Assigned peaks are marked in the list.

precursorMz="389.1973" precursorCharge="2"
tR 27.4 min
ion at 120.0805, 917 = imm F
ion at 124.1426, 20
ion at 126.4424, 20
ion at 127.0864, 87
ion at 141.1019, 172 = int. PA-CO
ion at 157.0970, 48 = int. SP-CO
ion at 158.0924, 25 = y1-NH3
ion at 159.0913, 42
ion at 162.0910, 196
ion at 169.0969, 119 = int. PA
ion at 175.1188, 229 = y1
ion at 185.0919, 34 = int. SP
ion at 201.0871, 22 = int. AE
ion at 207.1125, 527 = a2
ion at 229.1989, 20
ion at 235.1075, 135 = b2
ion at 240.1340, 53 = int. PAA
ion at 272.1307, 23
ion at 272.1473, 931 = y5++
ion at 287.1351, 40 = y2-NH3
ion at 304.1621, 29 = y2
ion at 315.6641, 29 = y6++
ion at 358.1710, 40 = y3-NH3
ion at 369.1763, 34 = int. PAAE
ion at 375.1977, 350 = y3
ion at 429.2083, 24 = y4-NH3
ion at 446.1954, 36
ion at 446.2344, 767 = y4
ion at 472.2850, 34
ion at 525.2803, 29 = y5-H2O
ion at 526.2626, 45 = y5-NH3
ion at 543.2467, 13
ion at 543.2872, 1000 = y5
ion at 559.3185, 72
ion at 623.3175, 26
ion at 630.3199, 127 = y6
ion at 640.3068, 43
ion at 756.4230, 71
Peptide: FSPAAER
How sure: 99%
PTMs: none; Theoretical neutral mass: 776.3817 Da; Precursor error: -2.1 ppm; Backbone bonds with an ion: 6 of 6; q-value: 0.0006; Protein match: Uncharacterized protein (AXG93_1862s1210, A0A176W837); Protein positions: 3339-3345; Protein's organism: Marchantia polymorpha

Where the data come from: Sample: Marchantia polymorpha. Digestion protease: trypsin. Instrument: Orbitrap Exploris 480, HCD.